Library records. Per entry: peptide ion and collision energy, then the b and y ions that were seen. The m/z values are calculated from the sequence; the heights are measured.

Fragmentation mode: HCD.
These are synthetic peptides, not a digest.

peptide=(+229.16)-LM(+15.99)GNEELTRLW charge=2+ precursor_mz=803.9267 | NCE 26
• 205.0972 / 5 <y1>
• 318.1812 / 17 <y2>
• 343.2543 / 43 <b1>
• 474.2823 / 7 <y3>
• 490.2897 / 13 <b2>
• 575.3300 / 13 <y4>
• 645.3397 / 98 <b9++>
• 688.4141 / 55 <y5>
• 701.8817 / 100 <b10++>
• 790.3967 / 29 <b5>
• 817.4567 / 42 <y6>
• 919.4393 / 57 <b6>
• 946.4993 / 8 <y7>
• 1032.5233 / 25 <b7>
• 1117.5636 / 27 <y9>
• 1133.5710 / 16 <b8>
• 1264.5990 / 38 <y10>

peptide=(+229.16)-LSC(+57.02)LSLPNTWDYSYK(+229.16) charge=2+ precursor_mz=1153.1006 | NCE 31
• 343.2543 / 25 <b1>
• 376.2757 / 50 <y1>
• 430.2863 / 12 <b2>
• 539.3391 / 25 <y2>
• 590.3170 / 25 <b3>
• 626.3711 / 25 <y3>
• 703.4010 / 25 <b4>
• 789.4344 / 62 <y4>
• 790.4330 / 100 <b5>
• 903.5171 / 88 <b6>
• 1402.6841 / 62 <y9>
• 1516.7667 / 25 <b11>

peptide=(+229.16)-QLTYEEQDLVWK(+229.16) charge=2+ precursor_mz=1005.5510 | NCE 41
• 358.2288 / 100 <b1>
• 376.2757 / 57 <y1>
• 471.3128 / 46 <b2>
• 562.3550 / 71 <y2>
• 572.3605 / 51 <b3>
• 661.4235 / 21 <y3>
• 735.4238 / 20 <b4>
• 774.5075 / 18 <y4>
• 864.4664 / 30 <b5>
• 889.5345 / 6 <y5>
• 993.5090 / 25 <b6>
• 1236.5946 / 50 <b8>
• 1349.6786 / 8 <b9>
• 1448.7471 / 6 <b10>

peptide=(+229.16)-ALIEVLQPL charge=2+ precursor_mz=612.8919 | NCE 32
• 132.1019 / 3 <y1>
• 229.1547 / 100 <y2>
• 301.2073 / 2 <b1>
• 414.2914 / 5 <b2>
• 527.3754 / 8 <b3>
• 656.4180 / 33 <b4>
• 755.4865 / 43 <b5>
• 868.5705 / 26 <b6>
• 996.6291 / 23 <b7>

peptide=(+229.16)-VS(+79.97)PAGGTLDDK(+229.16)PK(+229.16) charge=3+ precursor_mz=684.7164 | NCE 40
• 329.2386 / 38 <b1>
• 376.2757 / 49 <y1>
• 415.7968 / 93 <y3++>
• 473.3285 / 100 <y2>
• 496.2370 / 5 <b2>
• 530.8238 / 5 <y5++>
• 587.3658 / 4 <y6++>
• 637.8896 / 2 <y7++>
• 666.4004 / 4 <y8++>
• 694.9111 / 10 <y9++>
• 730.4297 / 5 <y10++>
• 778.9561 / 24 <y11++>
• 830.5864 / 12 <y3>
• 945.6133 / 6 <y4>
• 1060.6403 / 4 <y5>
• 1173.7244 / 2 <y6>

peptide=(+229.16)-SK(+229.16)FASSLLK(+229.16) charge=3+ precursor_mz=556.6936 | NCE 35
• 317.2022 / 12 <b1>
• 337.7337 / 23 <b2++>
• 376.2757 / 80 <y1>
• 411.2679 / 48 <b3++>
• 446.7865 / 72 <b4++>
• 489.3598 / 78 <y2>
• 490.3025 / 54 <b5++>
• 533.8185 / 100 <b6++>
• 590.3605 / 88 <b7++>
• 602.4438 / 34 <y3>
• 646.9026 / 51 <b8++>
• 674.4601 / 4 <b2>
• 676.4393 / 20 <y8++>
• 689.4759 / 39 <y4>
• 776.5079 / 57 <y5>
• 821.5286 / 5 <b3>
• 847.5450 / 34 <y6>
• 892.5657 / 7 <b4>
• 979.5977 / 8 <b5>
• 994.6135 / 24 <y7>
• 1066.6298 / 15 <b6>
• 1179.7137 / 17 <b7>
• 1292.7979 / 13 <b8>

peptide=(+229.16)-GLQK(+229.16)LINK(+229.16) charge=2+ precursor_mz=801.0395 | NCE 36
• 376.2757 / 100 <y1>
• 400.2757 / 18 <b2>
• 490.3187 / 43 <y2>
• 499.8418 / 12 <b5++>
• 528.3343 / 24 <b3>
• 556.3838 / 12 <b6++>
• 603.4027 / 20 <y3>
• 657.9473 / 14 <y7++>
• 716.4868 / 22 <y4>
• 885.5922 / 29 <b4>
• 998.6763 / 31 <b5>
• 1073.7446 / 15 <y5>
• 1111.7604 / 21 <b6>
• 1225.8032 / 25 <b7>